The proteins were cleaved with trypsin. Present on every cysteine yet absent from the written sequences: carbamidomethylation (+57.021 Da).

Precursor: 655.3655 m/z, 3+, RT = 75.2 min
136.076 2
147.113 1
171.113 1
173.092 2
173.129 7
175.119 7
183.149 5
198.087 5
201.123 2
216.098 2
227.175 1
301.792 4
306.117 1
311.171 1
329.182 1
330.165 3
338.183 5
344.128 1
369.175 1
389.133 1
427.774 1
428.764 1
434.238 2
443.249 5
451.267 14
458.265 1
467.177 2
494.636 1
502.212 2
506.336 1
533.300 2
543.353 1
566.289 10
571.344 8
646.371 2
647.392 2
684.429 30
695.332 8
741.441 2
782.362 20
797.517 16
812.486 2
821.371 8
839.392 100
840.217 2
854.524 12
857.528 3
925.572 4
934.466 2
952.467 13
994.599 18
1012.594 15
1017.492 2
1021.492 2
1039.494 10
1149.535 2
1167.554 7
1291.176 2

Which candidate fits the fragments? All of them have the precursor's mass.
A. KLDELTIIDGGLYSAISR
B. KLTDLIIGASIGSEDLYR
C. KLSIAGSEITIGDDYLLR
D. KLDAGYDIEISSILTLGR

B. Looking at matched b and y ions, we get 2 for A, 18 for B, 1 for C and 1 for D.

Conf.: probable, 90%
Peak identities: 839.392: y7, 684.429: b6, 782.362: y6, 994.599: b10-H2O, 797.517: b7, 1012.594: b10, 451.267: y3, 952.467: y8, 854.524: b8, 1039.494: y9, 566.289: y4, 571.344: b5, 821.371: y7-H2O, 695.332: y5, 1167.554: y11, 175.119: y1, 173.129: internal SI-CO, 443.249: internal LTDL, 198.087: internal GAS-H2O, 338.183: y2, 925.572: b9, 330.165: internal LTD, 136.076: imm Y, 201.123: internal SI, 934.466: y8-H2O, 1021.492: y9-H2O, 216.098: internal GAS, 1149.535: y11-H2O, 434.238: y3-NH3, 389.133: internal GSED, 227.175: internal LI, 171.113: internal IG, 458.265: b4, 427.774: b8^2+, 543.353: a5, 329.182: internal IGAS